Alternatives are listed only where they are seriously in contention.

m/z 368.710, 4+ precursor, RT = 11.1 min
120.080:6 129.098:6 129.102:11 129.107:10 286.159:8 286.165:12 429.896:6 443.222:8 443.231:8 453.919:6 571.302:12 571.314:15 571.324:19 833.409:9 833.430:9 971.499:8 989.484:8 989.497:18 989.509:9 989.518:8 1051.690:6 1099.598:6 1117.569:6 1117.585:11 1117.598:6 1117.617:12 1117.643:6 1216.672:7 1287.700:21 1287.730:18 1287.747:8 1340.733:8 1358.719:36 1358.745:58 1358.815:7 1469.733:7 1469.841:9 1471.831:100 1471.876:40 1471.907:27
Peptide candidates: {"IAAVKGVFDHRMK": "probable, 90%"}
Mods: none
Explained intensity: 48%
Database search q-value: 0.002
Protein: Sorting nexin-2 (SNX2, O60749)
Species: Homo sapiens
Stretches of unproven order: G6-V7, F8-D9, H10-K13
Explained peaks:
- 571.314: y4
- 286.159: y4^2
- 833.409: y6
- 989.497: y8
- 1117.598: y9
- 1216.672: y10
- 1287.700: y11
- 429.896: y11^3
- 1358.745: y12
- 129.102: y1-H2O
- 971.499: y8-H2O
- 1099.598: y9-H2O
- 1340.733: y12-H2O
- 1471.831: p
- 120.080: imm. F

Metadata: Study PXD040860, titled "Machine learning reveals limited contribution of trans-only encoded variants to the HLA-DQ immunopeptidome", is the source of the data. Sample source (organism): Homo sapiens. Sample details: run type: fraction series; strain: IHW09063; material: HLA-homozygous B lymphoblastoid cells; medium: RPMI with 15% fetal bovine serum and sodium pyruvate; extract: HLA-DQ-bound peptides (SPVL3 antibody affinity eluate); fraction: RP-HPLC fraction 18. Digestion protocol: none (no protease). Acquired on TripleTOF 5600.